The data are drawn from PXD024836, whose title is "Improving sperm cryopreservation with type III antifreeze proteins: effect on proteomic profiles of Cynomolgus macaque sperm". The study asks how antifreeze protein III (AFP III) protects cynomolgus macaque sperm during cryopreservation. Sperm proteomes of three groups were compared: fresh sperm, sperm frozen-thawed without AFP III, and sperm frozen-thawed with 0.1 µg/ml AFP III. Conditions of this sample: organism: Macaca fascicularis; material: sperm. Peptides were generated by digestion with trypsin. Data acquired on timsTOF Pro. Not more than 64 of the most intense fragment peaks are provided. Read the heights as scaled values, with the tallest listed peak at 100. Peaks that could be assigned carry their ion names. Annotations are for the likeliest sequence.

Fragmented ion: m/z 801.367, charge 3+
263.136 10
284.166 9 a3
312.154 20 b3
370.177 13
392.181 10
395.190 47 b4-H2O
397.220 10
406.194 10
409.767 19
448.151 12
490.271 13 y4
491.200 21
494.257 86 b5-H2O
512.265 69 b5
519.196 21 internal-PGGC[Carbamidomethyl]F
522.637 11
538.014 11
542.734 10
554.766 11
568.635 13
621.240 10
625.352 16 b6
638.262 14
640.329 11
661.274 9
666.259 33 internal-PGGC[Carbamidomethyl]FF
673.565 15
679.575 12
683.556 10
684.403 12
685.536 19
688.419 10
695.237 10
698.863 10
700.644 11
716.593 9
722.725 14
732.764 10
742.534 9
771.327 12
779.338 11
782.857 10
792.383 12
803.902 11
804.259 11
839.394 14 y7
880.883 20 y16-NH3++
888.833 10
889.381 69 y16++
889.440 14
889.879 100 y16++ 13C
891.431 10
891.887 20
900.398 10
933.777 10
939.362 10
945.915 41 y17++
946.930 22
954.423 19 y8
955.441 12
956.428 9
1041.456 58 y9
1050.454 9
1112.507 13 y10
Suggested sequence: [Gln->pyro-Glu]-QTVTVLPGGC[Carbamidomethyl]FFASDDSFAMIR, 90%
Chemical formula: C107H160N26O33S2 | Calculated mass: 2401.1083 Da | Bond coverage: 8 of 21 | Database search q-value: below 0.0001 | Residues whose order the peaks leave open: Q1-V3, T4-V5, P7-F12, D16-F18, A19-R22